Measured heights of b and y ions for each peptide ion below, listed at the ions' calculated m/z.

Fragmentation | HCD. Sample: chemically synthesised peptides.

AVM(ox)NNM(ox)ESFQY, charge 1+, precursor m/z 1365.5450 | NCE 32
BEGIN PEAKS
693.269; 100 [b6]
318.148; 88 [b3]
546.234; 85 [b5]
822.312; 53 [b7]
432.191; 38 [b4]
909.344; 36 [b8]
171.113; 18 [b2]
END PEAKS

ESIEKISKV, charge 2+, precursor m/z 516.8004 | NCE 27
BEGIN PEAKS
458.261; 100 [b8²⁺]
703.435; 72 [y6]
452.279; 66 [y8²⁺]
408.763; 49 [y7²⁺]
574.392; 48 [y5]
816.519; 37 [y7]
217.082; 36 [b2]
333.213; 36 [y3]
446.297; 28 [y4]
246.181; 25 [y2]
118.086; 19 [y1]
700.388; 18 [b6]
787.420; 17 [b7]
915.515; 17 [b8]
459.209; 12 [b4]
330.166; 10 [b3]
903.551; 9 [y8]
352.221; 5 [y6²⁺]
587.304; 3 [b5]
END PEAKS

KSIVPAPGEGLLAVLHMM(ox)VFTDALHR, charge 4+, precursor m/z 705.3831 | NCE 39
BEGIN PEAKS
596.377; 100 [b6]
175.119; 89 [y1]
496.299; 75 [y4]
428.287; 73 [b4]
687.326; 68 [y11²⁺]
936.515; 67 [b10]
712.374; 56 [y6]
859.442; 47 [y7]
828.921; 41 [y14²⁺]
611.326; 34 [y5]
885.463; 32 [y15²⁺]
1236.586; 32 [y10]
1049.599; 28 [b11]
958.510; 26 [y8]
1373.645; 24 [y11]
743.868; 20 [y12²⁺]
312.178; 18 [y2]
750.451; 18 [b8]
425.262; 18 [y3]
879.493; 17 [b9]
793.403; 16 [y13²⁺]
1105.546; 16 [y9]
216.134; 12 [b2]
329.218; 12 [b3]
970.516; 12 [y17²⁺]
1063.548; 10 [y19²⁺]
468.761; 8 [b10²⁺]
690.361; 7 [y18³⁺]
END PEAKS

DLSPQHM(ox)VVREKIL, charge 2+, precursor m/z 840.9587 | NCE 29
BEGIN PEAKS
718.869; 100 [b12²⁺]
683.387; 91 [y11²⁺]
775.411; 83 [b13²⁺]
726.903; 38 [y12²⁺]
783.445; 32 [y13²⁺]
658.425; 19 [y5]
229.118; 15 [b2]
1140.656; 14 [y9]
856.561; 12 [y7]
570.832; 11 [y9²⁺]
1003.597; 10 [y8]
757.493; 8 [y6]
316.150; 8 [b3]
678.321; 7 [b6]
1023.493; 7 [b9]
825.356; 6 [b7]
1365.767; 5 [y11]
245.186; 5 [y2]
654.822; 4 [b11²⁺]
924.424; 4 [b8]
1179.594; 3 [b10]
END PEAKS

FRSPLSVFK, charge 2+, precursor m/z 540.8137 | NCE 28
BEGIN PEAKS
787.446; 100 [b7]
294.181; 67 [y2]
934.515; 52 [b8]
147.113; 46 [y1]
688.378; 33 [b6]
777.451; 11 [y7]
601.346; 10 [b5]
480.282; 7 [y4]
393.250; 6 [y3]
304.177; 6 [b2]
394.227; 5 [b7²⁺]
344.692; 5 [b6²⁺]
690.419; 5 [y6]
391.209; 4 [b3]
467.761; 2 [b8²⁺]
467.279; 1 [y8²⁺]
593.366; 1 [y5]
END PEAKS

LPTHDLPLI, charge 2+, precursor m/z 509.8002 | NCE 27
BEGIN PEAKS
677.362; 100 [b6]
387.711; 85 [b7²⁺]
887.499; 69 [b8]
132.102; 48 [y1]
564.278; 34 [b5]
774.414; 26 [b7]
342.239; 24 [y3]
211.144; 16 [b2]
339.184; 12 [b6²⁺]
444.253; 10 [b8²⁺]
245.186; 9 [y2]
905.509; 6 [y8]
453.258; 3 [y8²⁺]
449.251; 2 [b4]
282.642; 2 [b5²⁺]
808.456; 2 [y7]
455.323; 1 [y4]
707.409; 1 [y6]
END PEAKS

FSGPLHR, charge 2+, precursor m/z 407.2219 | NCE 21
BEGIN PEAKS
579.336; 100 [y5]
290.172; 92 [y5²⁺]
666.368; 66 [y6]
333.688; 55 [y6²⁺]
235.108; 37 [b2]
522.315; 28 [y4]
261.661; 15 [y4²⁺]
175.119; 13 [y1]
312.178; 11 [y2]
639.325; 6 [b6]
425.262; 5 [y3]
292.129; 2 [b3]
502.266; 1 [b5]
END PEAKS

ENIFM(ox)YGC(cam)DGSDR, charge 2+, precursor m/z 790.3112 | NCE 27
BEGIN PEAKS
929.342; 100 [y8]
766.278; 85 [y7]
244.093; 66 [b2]
1223.446; 65 [y10]
1076.377; 61 [y9]
357.177; 30 [b3]
434.199; 22 [y4]
612.226; 22 [y10²⁺]
709.257; 14 [y6]
538.692; 11 [y9²⁺]
549.226; 10 [y5]
175.119; 9 [y1]
1336.530; 9 [y11]
668.768; 8 [y11²⁺]
651.281; 7 [b5]
504.245; 6 [b4]
814.344; 4 [b6]
290.146; 3 [y2]
377.178; 2 [y3]
725.790; 1 [y12²⁺]
465.175; 1 [y8²⁺]
END PEAKS

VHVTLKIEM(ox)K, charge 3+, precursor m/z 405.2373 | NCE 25
BEGIN PEAKS
489.289; 100 [y8²⁺]
237.135; 84 [b2]
557.818; 64 [y9²⁺]
536.275; 38 [y4]
439.754; 24 [y7²⁺]
294.148; 20 [y2]
336.203; 16 [b3]
437.251; 14 [b4]
550.335; 13 [b5]
664.370; 12 [y5]
423.191; 12 [y3]
268.641; 12 [y4²⁺]
878.502; 9 [y7]
332.689; 9 [y5²⁺]
389.231; 8 [y6²⁺]
147.113; 8 [y1]
460.782; 7 [b8²⁺]
777.454; 7 [y6]
678.430; 5 [b6]
396.261; 4 [b7²⁺]
339.719; 1 [b6²⁺]
END PEAKS

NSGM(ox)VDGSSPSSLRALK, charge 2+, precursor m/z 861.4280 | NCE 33
BEGIN PEAKS
1102.621; 100 [y11]
871.536; 93 [y8]
1217.648; 91 [y12]
406.139; 57 [b4]
958.568; 50 [y9]
1316.717; 39 [y13]
259.104; 34 [b3]
202.082; 31 [b2]
1045.600; 25 [y10]
760.891; 20 [y15²⁺]
804.406; 16 [y16²⁺]
487.335; 11 [y4]
505.208; 11 [b5]
147.113; 11 [y1]
551.814; 11 [y11²⁺]
620.234; 10 [b6]
732.380; 10 [y14²⁺]
687.451; 8 [y6]
600.419; 8 [y5]
658.862; 7 [y13²⁺]
774.483; 6 [y7]
609.328; 5 [y12²⁺]
331.234; 4 [y3]
260.197; 4 [y2]
1520.774; 2 [y15]
1463.752; 1 [y14]
731.833; 1 [b15²⁺]
436.272; 1 [y8²⁺]
1391.622; 1 [b14]
677.256; 1 [b7]
END PEAKS

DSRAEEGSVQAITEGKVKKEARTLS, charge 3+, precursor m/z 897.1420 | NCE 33
BEGIN PEAKS
804.457; 100 [y7]
879.437; 92 [b17²⁺]
932.552; 80 [y8]
547.320; 77 [y5]
1130.507; 73 [b11]
1031.621; 64 [y9]
565.757; 57 [b11²⁺]
931.412; 55 [b9]
608.872; 46 [y11²⁺]
676.362; 41 [y6]
530.239; 40 [b10²⁺]
832.343; 38 [b8]
1001.568; 31 [y19²⁺]
559.247; 27 [b5]
688.290; 26 [b6]
672.823; 26 [b13²⁺]
1216.737; 23 [y11]
359.167; 21 [b3]
1059.470; 21 [b10]
723.917; 20 [y13²⁺]
1345.780; 16 [y12]
106.050; 9 [y1]
END PEAKS